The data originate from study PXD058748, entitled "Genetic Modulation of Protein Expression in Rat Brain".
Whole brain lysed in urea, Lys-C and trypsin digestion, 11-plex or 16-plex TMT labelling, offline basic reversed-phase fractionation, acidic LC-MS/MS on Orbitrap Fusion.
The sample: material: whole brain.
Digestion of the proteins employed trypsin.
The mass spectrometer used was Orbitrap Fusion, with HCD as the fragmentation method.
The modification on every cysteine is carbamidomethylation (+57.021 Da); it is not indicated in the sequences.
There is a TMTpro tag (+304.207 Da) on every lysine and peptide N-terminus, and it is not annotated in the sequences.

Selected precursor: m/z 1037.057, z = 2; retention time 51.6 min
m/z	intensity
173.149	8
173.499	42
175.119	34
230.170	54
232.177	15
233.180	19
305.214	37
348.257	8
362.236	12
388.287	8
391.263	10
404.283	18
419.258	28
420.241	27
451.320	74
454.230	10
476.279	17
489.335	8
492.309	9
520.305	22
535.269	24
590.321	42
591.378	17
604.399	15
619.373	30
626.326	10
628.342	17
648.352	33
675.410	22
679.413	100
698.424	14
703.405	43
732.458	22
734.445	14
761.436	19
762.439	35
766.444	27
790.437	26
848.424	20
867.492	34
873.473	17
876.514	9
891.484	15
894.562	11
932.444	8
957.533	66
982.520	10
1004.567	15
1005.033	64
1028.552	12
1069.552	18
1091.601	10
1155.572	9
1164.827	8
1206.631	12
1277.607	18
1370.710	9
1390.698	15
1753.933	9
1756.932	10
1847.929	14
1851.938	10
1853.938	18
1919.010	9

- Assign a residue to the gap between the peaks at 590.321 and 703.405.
  Observed 113.084, residue mass 113.084, matched to leucine or isoleucine (L/I).

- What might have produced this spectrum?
  1) GNNLSTISDTSPMK | very strong, 99%

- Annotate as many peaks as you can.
  451.32: y1; 679.41: y3; 766.44: y4; 867.49: y5; 982.52: y6; 1069.55: y7; 1370.71: y10; 362.24: b1; 476.28: b2; 590.32: b3; 703.41: b4; 790.44: b5; 891.48: b6; 1004.57: b7; 1091.60: b8; 1206.63: b9; 873.47: b6-H2O; 675.41: a4; 762.44: a5; 1028.55: parent-NH3^2+; 305.21: cleaved tag

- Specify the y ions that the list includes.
  y1, y3, y4, y5, y6, y7 and y10.

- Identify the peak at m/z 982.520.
  m/z 982.520 represents y6, namely the last 6 residues (DTSPMK), charge 1+.

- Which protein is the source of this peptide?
  Voltage-dependent P/Q-type calcium channel subunit alpha-1A (Cacna1a, P54282), residues 2061 to 2074 (not unique: other genes encoding it, 1).